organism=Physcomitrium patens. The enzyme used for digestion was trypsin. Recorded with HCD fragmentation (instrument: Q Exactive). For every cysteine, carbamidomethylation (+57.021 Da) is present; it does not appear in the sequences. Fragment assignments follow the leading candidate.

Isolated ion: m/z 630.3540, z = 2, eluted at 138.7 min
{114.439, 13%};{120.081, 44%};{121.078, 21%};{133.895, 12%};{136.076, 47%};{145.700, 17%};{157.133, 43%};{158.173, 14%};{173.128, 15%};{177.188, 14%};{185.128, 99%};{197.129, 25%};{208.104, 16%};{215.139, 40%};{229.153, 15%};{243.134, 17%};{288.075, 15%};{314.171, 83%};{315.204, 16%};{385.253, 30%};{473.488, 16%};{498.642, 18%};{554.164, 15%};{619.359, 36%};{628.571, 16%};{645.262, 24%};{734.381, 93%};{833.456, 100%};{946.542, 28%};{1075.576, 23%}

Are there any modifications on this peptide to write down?
No reportable modification.

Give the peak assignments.
y3 (385.253), y5 (619.359), y6 (734.381), y7 (833.456), y8 (946.542), y9 (1075.576), b2 (185.128), b3 (314.171), a2 (157.133), int(EI-CO) (215.139), int(EI) (243.134), imm Y (136.076)

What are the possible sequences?
IAEIVDYAPIR
Confidence in the match: firm